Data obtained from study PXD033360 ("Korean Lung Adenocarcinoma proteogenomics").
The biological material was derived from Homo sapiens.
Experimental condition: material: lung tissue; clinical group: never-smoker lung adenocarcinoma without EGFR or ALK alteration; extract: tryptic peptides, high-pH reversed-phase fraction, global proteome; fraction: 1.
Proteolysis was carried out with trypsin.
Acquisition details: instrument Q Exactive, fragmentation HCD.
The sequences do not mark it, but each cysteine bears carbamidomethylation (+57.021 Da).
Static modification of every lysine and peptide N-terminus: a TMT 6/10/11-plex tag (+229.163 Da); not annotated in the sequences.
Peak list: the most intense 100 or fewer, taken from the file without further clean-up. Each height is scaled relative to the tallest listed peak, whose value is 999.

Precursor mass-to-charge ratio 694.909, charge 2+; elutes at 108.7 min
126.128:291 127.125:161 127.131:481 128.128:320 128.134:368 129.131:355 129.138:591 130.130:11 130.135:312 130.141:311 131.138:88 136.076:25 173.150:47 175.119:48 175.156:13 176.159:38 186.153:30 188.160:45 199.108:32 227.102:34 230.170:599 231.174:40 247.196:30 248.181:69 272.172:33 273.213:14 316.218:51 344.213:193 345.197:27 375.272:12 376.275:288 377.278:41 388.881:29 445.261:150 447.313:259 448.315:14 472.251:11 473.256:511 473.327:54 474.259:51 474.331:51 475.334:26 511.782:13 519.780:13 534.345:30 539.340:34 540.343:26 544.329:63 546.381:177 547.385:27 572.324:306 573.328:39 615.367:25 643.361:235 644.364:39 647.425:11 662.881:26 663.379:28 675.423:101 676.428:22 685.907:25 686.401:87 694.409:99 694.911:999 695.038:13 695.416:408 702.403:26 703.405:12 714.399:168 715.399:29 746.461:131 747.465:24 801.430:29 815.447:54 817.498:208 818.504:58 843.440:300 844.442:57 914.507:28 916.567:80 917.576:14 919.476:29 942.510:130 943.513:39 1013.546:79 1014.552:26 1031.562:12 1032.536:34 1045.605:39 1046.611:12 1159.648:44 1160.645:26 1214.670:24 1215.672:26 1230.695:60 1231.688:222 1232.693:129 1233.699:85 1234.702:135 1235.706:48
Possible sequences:
- NEVAAEVAK - 0.99
Theoretical neutral mass: 1387.8077 Da | From protein: Methionine--tRNA ligase, cytoplasmic (MARS1, P56192) | Taxon: Homo sapiens | Precursor neutral mass: 1387.803 Da
Peak labels: [(376.275, "y1"), (447.313, "y2"), (546.381, "y3"), (675.423, "y4"), (746.461, "y5"), (817.498, "y6"), (916.567, "y7"), (1045.605, "y8"), (344.213, "b1"), (473.256, "b2"), (572.324, "b3"), (643.361, "b4"), (714.399, "b5"), (843.440, "b6"), (942.510, "b7"), (1013.546, "b8"), (316.218, "a1"), (445.261, "a2"), (544.329, "a3"), (615.367, "a4"), (815.447, "a6"), (685.907, "precursor-H2O^2"), (686.401, "precursor-NH3^2"), (694.911, "precursor^2"), (230.170, "whole tag"), (126.128, "reporter ion"), (127.125, "reporter ion"), (127.131, "reporter ion"), (128.128, "reporter ion"), (128.134, "reporter ion"), (129.131, "reporter ion"), (129.138, "reporter ion"), (130.130, "reporter ion"), (130.135, "reporter ion"), (130.141, "reporter ion"), (131.138, "reporter ion"), (231.174, "whole tag iso1"), (377.278, "y1 iso1"), (448.315, "y2 iso1"), (474.259, "b2 iso1"), (547.385, "y3 iso1"), (573.328, "b3 iso1"), (644.364, "b4 iso1"), (676.428, "y4 iso1"), (695.416, "precursor^2 iso1"), (715.399, "b5 iso1"), (747.465, "y5 iso1"), (818.504, "y6 iso1"), (844.442, "b6 iso1"), (917.576, "y7 iso1"), (943.513, "b7 iso1"), (1014.552, "b8 iso1"), (1046.611, "y8 iso1")]